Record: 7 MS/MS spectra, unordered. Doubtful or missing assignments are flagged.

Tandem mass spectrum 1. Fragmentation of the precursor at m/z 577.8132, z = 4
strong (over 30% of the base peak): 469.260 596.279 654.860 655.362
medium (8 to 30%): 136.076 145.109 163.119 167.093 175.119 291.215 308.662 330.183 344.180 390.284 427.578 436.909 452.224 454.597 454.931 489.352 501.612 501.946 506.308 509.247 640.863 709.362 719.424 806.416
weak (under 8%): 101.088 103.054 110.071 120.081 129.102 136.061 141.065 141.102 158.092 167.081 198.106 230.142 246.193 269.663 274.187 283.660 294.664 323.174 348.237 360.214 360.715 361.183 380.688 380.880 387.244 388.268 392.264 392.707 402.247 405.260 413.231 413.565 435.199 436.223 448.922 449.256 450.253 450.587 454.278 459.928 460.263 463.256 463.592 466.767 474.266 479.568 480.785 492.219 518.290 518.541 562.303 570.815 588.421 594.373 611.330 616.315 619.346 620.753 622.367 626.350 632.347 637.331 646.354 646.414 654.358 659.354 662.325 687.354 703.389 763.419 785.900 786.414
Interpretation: [+144.1021]-REE[+57.0215]APSLRPAPPPISGGGYR
Match confidence: 45%
Also possible: [+144.1021]-RE[+57.0215]EAPSLRPAPPPISGGGYR - 25%; anything else - 30%
The fragments leave the site open.
Observed mass: 2307.224 Da
Peak labels for the leading candidate:
ion	m/z
y1+	175.12
y3++	198.11
y4+	452.22
y5+	509.25
y6+	596.28
y7+	709.36
y8+	806.42
b3+	616.32
b3++	308.66
b4+	687.35
b4++	344.18
b5++	392.71
b6++	436.22
b8++	570.82
b8+++	380.88
b9++	619.35
b9+++	413.23
b10++	654.86
b10+++	436.91
b11++	703.39
b11+++	469.26
b12+++	501.61
y1-NH3+	158.09
y4-NH3+	435.20
y5-NH3+	492.22
b8-NH3++	562.30
b10-NH3++	646.35
a4+	659.35
int PSLR	454.28
int PSLRPA	622.37
imm(Y)	136.08
intact tag	145.11
b9+++ iso1	413.57
b12+++ iso1	501.95
b10++ iso1	655.36

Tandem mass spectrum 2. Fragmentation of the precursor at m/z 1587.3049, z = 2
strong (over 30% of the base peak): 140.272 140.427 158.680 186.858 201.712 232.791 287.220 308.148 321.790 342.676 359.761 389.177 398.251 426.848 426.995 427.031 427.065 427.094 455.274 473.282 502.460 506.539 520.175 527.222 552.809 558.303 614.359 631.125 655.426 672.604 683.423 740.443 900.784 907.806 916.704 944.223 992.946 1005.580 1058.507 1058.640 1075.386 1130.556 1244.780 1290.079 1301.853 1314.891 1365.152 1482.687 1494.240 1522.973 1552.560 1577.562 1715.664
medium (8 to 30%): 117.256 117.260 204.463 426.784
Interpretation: [+144.1021]-GLTGPIGPP[+15.9949]GPAGAP[+15.9949]GDK[+144.1021]GESGP[+15.9949]SGPAGPTGAR
Match confidence: 5%
Also possible: [+144.1021]-GLTGPIGPP[+15.9949]GPAGAP[+15.9949]GDK[+144.1021]GESGPSGP[+15.9949]AGPTGAR - 5%; [+144.1021]-GLTGPIGP[+15.9949]P[+15.9949]GPAGAP[+15.9949]GDK[+144.1021]GESGPSGPAGPTGAR - 5%; [+144.1021]-GLTGPIGPP[+15.9949]GP[+15.9949]AGAP[+15.9949]GDK[+144.1021]GESGPSGPAGPTGAR - 5%; anything else - 80%
The fragments leave the site open.
Observed mass: 3172.595 Da
Peak labels for the leading candidate:
ion	m/z
y6+	558.30
b4+	473.28
b6+	683.42
b7+	740.44
b3-H2O+	398.25
b4-H2O+	455.27
a2+	287.22
a6+	655.43

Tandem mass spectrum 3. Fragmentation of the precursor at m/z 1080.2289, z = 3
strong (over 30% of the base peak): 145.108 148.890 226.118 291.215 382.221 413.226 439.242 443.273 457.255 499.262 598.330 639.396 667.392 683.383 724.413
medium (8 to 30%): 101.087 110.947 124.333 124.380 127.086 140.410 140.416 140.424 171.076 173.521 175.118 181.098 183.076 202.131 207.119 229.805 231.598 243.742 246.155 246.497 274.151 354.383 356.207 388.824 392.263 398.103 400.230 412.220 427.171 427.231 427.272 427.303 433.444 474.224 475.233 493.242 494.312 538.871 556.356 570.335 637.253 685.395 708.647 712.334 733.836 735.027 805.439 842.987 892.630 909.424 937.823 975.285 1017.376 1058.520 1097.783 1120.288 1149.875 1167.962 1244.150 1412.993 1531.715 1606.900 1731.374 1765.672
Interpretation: [+144.1021]-GPTGPIGPP[+15.9949]GPAGQP[+15.9949]GDK[+144.1021]GEGGAP[+15.9949]GLP[+15.9949]GIAGPR
Match confidence: 25%
Also possible: anything else - 75%
Observed mass: 3237.665 Da
Peak labels:
ion	m/z
y1+	175.12
y6+	570.34
y7+	683.38
y16++	805.44
b1+	202.13
b3+	400.23
b4+	457.26
b6+	667.39
b7+	724.41
b3-H2O+	382.22
b4-H2O+	439.24
a6+	639.40
int GPA	226.12
int P[+15.9949]GIAG	412.22
int PP[+15.9949]GPAG	493.24
intact tag	145.11

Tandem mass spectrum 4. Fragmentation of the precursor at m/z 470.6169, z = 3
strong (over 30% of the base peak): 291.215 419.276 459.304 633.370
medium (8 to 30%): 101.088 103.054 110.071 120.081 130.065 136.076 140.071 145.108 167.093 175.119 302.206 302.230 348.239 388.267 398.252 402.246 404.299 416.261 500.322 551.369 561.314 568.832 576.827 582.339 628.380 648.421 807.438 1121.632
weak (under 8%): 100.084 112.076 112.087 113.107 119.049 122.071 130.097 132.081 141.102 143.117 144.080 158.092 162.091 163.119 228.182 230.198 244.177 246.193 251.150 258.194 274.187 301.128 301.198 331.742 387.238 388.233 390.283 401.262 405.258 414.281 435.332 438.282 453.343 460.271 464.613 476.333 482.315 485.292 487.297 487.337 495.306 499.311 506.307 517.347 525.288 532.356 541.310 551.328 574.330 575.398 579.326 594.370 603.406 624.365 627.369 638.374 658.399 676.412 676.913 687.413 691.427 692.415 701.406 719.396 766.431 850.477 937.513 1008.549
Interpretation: no peptide assigned
Observed mass: 1408.829 Da

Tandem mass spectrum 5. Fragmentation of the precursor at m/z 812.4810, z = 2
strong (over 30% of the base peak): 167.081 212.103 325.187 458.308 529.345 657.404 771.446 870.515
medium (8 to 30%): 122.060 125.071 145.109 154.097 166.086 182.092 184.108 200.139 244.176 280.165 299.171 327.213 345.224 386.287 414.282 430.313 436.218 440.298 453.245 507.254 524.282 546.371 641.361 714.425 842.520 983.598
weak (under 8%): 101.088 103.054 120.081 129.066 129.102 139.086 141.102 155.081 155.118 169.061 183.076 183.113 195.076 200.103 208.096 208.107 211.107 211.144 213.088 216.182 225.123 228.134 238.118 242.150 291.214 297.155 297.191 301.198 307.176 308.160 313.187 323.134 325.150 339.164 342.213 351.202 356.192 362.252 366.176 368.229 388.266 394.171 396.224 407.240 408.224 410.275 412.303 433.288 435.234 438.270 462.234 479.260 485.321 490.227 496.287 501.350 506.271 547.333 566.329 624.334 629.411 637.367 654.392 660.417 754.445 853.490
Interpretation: [+144.1021]-VTIAQGGVLPNIQAV
Match confidence: 99%
Bonds covered: 9 of 14; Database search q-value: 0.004; Observed mass: 1622.947 Da; Peptide ends: one end was not made by the enzyme
Peak labels:
ion	m/z
y6+	641.36
y7+	754.45
b1+	244.18
b2+	345.22
b3+	458.31
b4+	529.35
b5+	657.40
b6+	714.43
b7+	771.45
b8+	870.52
b9+	983.60
y3-H2O+	299.17
y6-NH3+	624.33
b2-H2O+	327.21
b3-H2O+	440.30
b8-NH3+	853.49
a1+	216.18
a3+	430.31
a4+	501.35
a5+	629.41
a8+	842.52
int IAQ	313.19
int LPN	325.19
int NIQ	356.19
int LPNI	438.27
int PNIQ	453.25
int PNIQA	524.28
intact tag	145.11

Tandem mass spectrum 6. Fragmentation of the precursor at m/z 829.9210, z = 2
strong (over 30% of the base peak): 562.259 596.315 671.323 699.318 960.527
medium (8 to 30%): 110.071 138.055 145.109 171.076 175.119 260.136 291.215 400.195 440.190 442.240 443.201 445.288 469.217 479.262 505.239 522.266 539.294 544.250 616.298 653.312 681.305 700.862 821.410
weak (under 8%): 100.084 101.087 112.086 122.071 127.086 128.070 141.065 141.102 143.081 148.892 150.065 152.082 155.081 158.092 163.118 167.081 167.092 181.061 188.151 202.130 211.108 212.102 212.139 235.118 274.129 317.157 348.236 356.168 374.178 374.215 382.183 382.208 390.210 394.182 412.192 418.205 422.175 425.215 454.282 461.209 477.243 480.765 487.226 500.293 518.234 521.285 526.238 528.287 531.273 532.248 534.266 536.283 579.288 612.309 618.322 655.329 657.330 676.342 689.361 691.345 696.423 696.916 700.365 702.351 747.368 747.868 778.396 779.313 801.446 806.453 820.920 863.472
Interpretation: [+144.1021]-DGTSGHPGPIGPP[+15.9949]GPR
Match confidence: 70%
Also possible: anything else - 30%
Observed mass: 1657.827 Da
Peak labels:
ion	m/z
y1+	175.12
y4+	442.24
y5+	539.29
y6+	596.32
y8+	806.45
y9+	863.47
y10+	960.53
y10++	480.77
b1+	260.14
b2+	317.16
b3+	418.21
b4+	505.24
b5+	562.26
b6+	699.32
y1-NH3+	158.09
y4-NH3+	425.22
y5-NH3+	522.27
y6-NH3+	579.29
y15-H2O++	691.35
b3-H2O+	400.20
b4-H2O+	487.23
b5-H2O+	544.25
b6-H2O+	681.31
a3+	390.21
a4+	477.24
a5+	534.27
a6+	671.32
p-H2O++	820.92
p-NH3++	821.41
int PG-CO	127.09
int P[+15.9949]G-CO	143.08
int PG	155.08
int P[+15.9949]G	171.08
int PP[+15.9949]	211.11
int HP	235.12
imm(H)	110.07
imm(R-NH3)	112.09
intact tag	145.11

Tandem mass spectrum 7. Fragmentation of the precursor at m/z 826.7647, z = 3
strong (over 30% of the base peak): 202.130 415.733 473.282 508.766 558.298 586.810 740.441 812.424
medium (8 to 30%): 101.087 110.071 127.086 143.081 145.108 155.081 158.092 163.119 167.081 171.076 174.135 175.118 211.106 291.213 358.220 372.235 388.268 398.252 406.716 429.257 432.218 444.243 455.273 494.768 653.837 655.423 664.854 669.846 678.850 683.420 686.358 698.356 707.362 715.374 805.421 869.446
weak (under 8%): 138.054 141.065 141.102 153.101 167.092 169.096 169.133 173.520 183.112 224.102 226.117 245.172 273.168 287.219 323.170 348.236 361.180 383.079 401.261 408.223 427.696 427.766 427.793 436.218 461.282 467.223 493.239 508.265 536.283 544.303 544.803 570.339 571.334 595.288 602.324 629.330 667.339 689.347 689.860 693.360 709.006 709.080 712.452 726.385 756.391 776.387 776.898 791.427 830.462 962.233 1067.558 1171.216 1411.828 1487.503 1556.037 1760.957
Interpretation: [+144.1021]-GAP[+15.9949]GK[+144.1021]DGEVGPSGPVGPP[+15.9949]GLAGER
Match confidence: 75%
Also possible: anything else - 25%
Observed mass: 2477.272 Da
Peak labels:
ion	m/z
y1+	175.12
y3+	361.18
y4+	432.22
y6+	602.32
y7+	715.37
y8+	812.42
y8++	406.72
y9+	869.45
y14++	653.84
b1+	202.13
b2+	273.17
b5++	358.22
b6+	830.46
b6++	415.73
b7++	444.24
b8++	508.77
b9++	558.30
b10++	586.81
b12++	678.85
b13++	707.36
b15++	805.42
y1-NH3+	158.09
b12-H2O++	669.85
a1+	174.14
a2+	245.17
int GP-CO	127.09
int P[+15.9949]G-CO	143.08
int GP	155.08
int P[+15.9949]G	171.08
int PP[+15.9949]-CO	183.11
int PP[+15.9949]	211.11
intact tag	145.11

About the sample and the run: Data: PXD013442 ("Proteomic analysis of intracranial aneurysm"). Sample organism: Homo sapiens. Experimental condition: material: brain vessel tissue; groups in itraq mix: control and three intracranial aneurysm subgroups (pooled). enzyme=trypsin. Instrument = LTQ Orbitrap; fragmentation = HCD.